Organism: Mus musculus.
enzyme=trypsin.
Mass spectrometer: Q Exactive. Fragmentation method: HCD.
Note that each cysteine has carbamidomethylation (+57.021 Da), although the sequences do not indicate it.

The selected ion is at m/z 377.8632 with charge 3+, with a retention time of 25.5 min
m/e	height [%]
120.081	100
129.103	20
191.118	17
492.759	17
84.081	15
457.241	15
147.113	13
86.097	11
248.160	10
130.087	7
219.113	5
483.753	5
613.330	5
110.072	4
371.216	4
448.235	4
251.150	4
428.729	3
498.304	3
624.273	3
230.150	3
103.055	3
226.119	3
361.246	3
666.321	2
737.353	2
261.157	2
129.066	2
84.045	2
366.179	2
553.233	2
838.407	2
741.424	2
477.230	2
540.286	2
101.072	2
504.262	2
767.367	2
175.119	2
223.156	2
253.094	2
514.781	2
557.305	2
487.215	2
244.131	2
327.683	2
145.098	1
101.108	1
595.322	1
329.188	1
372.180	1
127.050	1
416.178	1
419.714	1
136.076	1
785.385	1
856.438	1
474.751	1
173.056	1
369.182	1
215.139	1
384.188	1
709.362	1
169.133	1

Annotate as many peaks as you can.
147.113: y1 +K, 248.160: y2 +T, 361.246: y3 +L, 498.304: y4 +H, 613.330: y5 +D, 741.424: y6 +K, 371.216: y6^2, 428.729: y7^2 +D, 457.241: y8^2 +G, 492.759: y9^2 +A, 219.113: b2 +FA, 129.103: y1-H2O, 130.087: y1-NH3, 230.150: y2-H2O, 595.322: y5-H2O, 448.235: y8-H2O^2, 483.753: y9-H2O^2, 191.118: a2, 101.072: AG-CO internal, 129.066: AG internal, 173.056: GD internal, 215.139: LT internal, 223.156: HL-CO internal, 244.131: DK internal, 251.150: HL internal, 253.094: DH internal, 366.179: DHL internal, 416.178: GDKD internal, 84.081: imm(K-NH3), 86.097: imm(L/I), 101.108: imm(K), 110.072: imm(H), 120.081: imm(F)

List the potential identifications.
FAGDKDHLTK
Confidence: high

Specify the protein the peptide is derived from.
Protein S100-A10 (S100a10, P08207), residues 19 to 28.

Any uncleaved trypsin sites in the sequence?
1, C-terminal to K5.

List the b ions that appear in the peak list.
b2.